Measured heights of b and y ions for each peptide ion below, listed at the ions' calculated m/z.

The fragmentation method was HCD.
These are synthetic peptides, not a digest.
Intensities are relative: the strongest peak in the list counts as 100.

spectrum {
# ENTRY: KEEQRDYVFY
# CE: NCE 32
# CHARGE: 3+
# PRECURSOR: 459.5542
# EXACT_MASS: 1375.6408
m/z (Th)	RA	Annotation
182.081	100	y(1)
258.145	5	b(2)
329.150	15	y(2)
336.177	2	b(5)++
387.187	2	b(3)
393.691	38	b(6)++
431.708	3	y(6)++
475.222	46	b(7)++
524.757	31	b(8)++
598.291	3	b(9)++
671.347	3	b(5)
786.374	11	b(6)
949.437	22	b(7)
1048.506	15	b(8)
}

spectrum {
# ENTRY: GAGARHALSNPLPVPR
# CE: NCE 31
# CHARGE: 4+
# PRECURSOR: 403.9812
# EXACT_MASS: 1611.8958
m/z (Th)	RA	Annotation
129.066	2	b(2)
175.119	7	y(1)
186.087	1	b(3)
234.650	3	y(4)++
272.172	15	y(2)
275.646	2	b(6)++
311.164	14	b(7)++
367.706	27	b(8)++
371.240	2	y(3)
411.222	17	b(9)++
413.226	2	b(5)
468.244	62	b(10)++
468.293	100	y(4)
516.770	4	b(11)++
550.284	4	b(6)
621.322	9	b(7)
734.406	4	b(8)
821.438	2	b(9)
935.481	2	b(10)
}

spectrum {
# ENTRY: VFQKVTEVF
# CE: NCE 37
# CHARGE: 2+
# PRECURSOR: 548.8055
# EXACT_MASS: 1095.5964
m/z (Th)	RA	Annotation
166.086	100	y(1)
247.144	15	b(2)
265.155	22	y(2)
375.203	19	b(3)
416.732	3	b(7)++
503.298	18	b(4)
602.366	16	b(5)
703.414	9	b(6)
722.408	6	y(6)
832.456	33	b(7)
850.467	7	y(7)
931.525	5	b(8)
}

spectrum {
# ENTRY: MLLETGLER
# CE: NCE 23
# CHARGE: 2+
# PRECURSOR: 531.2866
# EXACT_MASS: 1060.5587
m/z (Th)	RA	Annotation
175.119	2	y(1)
245.132	73	b(2)
304.162	2	y(2)
352.682	1	y(6)++
358.216	17	b(3)
409.224	16	y(7)++
417.246	2	y(3)
465.766	7	y(8)++
474.267	16	y(4)
487.258	10	b(4)
575.315	32	y(5)
588.306	4	b(5)
645.328	1	b(6)
704.357	43	y(6)
758.412	1	b(7)
817.441	100	y(7)
887.454	1	b(8)
930.525	12	y(8)
}

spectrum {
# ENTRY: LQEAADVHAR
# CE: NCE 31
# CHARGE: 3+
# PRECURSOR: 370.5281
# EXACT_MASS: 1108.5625
m/z (Th)	RA	Annotation
175.119	81	y(1)
192.111	48	y(3)++
241.645	49	y(4)++
242.150	37	b(2)
246.156	58	y(2)
334.677	35	y(6)++
371.193	24	b(3)
383.215	88	y(3)
482.283	30	y(4)
597.310	100	y(5)
668.347	42	y(6)
739.385	40	y(7)
}

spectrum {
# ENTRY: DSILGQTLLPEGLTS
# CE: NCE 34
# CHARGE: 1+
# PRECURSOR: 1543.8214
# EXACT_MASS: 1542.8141
m/z (Th)	RA	Annotation
207.098	4	y(2)
316.150	15	b(3)
377.203	2	y(4)
429.234	17	b(4)
486.256	6	b(5)
506.246	2	y(5)
603.298	100	y(6)
614.314	6	b(6)
715.362	23	b(7)
716.383	23	y(7)
828.446	17	b(8)
941.530	9	b(9)
}

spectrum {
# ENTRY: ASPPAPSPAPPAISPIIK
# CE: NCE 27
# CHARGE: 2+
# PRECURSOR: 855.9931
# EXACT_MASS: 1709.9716
m/z (Th)	RA	Annotation
147.113	2	y(1)
256.129	1	b(3)
260.197	2	y(2)
353.182	4	b(4)
424.219	6	b(5)
468.300	2	y(9)++
470.334	3	y(4)
521.272	1	b(6)
552.345	1	y(11)++
557.366	2	y(5)
608.304	2	b(7)
644.387	3	y(13)++
679.906	1	y(14)++
728.432	1	y(15)++
776.394	2	b(9)
776.958	100	y(16)++
820.475	1	y(17)++
838.540	1	y(8)
935.592	6	y(9)
1103.682	4	y(11)
1190.714	1	y(12)
1287.767	11	y(13)
1358.804	1	y(14)
1455.857	3	y(15)
}